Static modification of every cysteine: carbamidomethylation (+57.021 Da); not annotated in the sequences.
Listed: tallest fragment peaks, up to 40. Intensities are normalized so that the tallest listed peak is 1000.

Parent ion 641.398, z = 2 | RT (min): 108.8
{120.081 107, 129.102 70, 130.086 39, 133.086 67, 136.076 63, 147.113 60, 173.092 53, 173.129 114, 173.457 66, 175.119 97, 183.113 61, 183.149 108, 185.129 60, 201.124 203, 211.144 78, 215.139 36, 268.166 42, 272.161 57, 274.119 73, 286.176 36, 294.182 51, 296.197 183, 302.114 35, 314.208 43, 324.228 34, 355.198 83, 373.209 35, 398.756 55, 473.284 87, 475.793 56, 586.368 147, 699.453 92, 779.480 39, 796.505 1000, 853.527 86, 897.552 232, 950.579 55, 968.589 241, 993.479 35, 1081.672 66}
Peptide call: LSLATPILANLR (confidence 0.99)
Mods: none; Chemical formula: C58H104N16O16; Theoretical neutral mass: 1280.7816 Da; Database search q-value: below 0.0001; Source protein: Ribonucleoside-diphosphate reductase (HMPREF0397_1717, D5RET2); Taxon: Fusobacterium nucleatum; Precursor neutral mass: 1280.781 Da; Order taken from the database: L1-S2, A9-L11
Matched peaks: AT internal at 173.09, a2 at 173.13, y1 at 175.12, b2-H2O at 183.11, PI-CO internal at 183.15, LA internal at 185.13, b2 at 201.12, PI internal at 211.14, LAT-H2O internal at 268.17, SLA internal at 272.16, LAT internal at 286.18, b3-H2O at 296.20, b3 at 314.21, PIL internal at 324.23, SLAT internal at 373.21, y7++ at 398.76, y4 at 473.28, y9-H2O++ at 475.79, y5 at 586.37, y6 at 699.45, y7-NH3 at 779.48, y7 at 796.51, y8 at 897.55, y9-H2O at 950.58, y9 at 968.59, y10 at 1081.67

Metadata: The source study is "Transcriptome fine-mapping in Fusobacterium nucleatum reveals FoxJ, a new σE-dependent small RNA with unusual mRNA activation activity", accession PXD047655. The sample material stems from Fusobacterium nucleatum subsp. nucleatum ATCC 23726. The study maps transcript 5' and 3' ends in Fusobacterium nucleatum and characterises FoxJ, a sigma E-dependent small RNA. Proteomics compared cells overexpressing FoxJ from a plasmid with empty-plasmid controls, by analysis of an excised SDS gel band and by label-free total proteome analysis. Conditions of this sample: strain: ATCC 23726; material: cells; genome: NZ_CP028109.1. The proteins underwent trypsin digestion. Fragment spectra were generated by HCD and measured on Orbitrap Fusion.